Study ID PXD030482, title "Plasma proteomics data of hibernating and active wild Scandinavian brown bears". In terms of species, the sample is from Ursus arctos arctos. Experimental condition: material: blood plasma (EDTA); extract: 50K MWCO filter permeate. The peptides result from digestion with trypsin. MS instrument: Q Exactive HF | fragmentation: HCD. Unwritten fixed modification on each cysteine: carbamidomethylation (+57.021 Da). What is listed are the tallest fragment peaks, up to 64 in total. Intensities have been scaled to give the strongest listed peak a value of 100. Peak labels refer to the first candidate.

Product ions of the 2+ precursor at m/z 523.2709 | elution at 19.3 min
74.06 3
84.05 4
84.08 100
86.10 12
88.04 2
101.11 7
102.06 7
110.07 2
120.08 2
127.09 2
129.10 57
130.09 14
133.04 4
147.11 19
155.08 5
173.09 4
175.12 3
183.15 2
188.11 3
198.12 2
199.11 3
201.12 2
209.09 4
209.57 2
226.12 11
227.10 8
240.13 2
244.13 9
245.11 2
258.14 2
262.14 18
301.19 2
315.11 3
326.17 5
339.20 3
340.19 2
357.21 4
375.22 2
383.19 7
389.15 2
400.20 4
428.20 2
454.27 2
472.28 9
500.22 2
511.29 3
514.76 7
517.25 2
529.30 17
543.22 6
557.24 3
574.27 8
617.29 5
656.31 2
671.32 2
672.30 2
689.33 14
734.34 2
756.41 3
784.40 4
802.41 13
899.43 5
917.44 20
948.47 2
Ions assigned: 84.08 (imm(K-NH3)), 86.10 (imm(L/I)), 88.04 (imm(D)), 101.11 (a1), 127.09 (internal GP-CO), 129.10 (y1-H2O), 130.09 (y1-NH3), 133.04 (imm(C(cam))), 147.11 (y1), 155.08 (internal GP), 226.12 (b2-H2O), 227.10 (b2-NH3), 244.13 (b2), 245.11 (y2-NH3), 262.14 (y2), 315.11 (internal CGP), 326.17 (internal PLD), 339.20 (b3-H2O), 340.19 (b3-NH3), 357.21 (b3), 375.22 (y3), 383.19 (internal GPLD), 389.15 (internal DLC), 428.20 (internal LCGP), 472.28 (y4), 500.22 (b4-NH3), 511.29 (y5-H2O), 514.76 (prec-NH3²⁺), 517.25 (b4), 529.30 (y5), 557.24 (b5-NH3), 574.27 (b5), 671.32 (b6), 672.30 (y6-NH3), 689.33 (y6), 756.41 (a7), 784.40 (b7), 802.41 (y7), 899.43 (b8), 917.44 (y8)
Suggested sequence: KDLCGPLDK, secure
PTMs: only the fixed ones | Molecular formula: C44H76N12O15S | Monoisotopic mass: 1044.5274 Da | Error: -0.1 ppm | Matched intensity: 86% | Observed mass: 1044.527 Da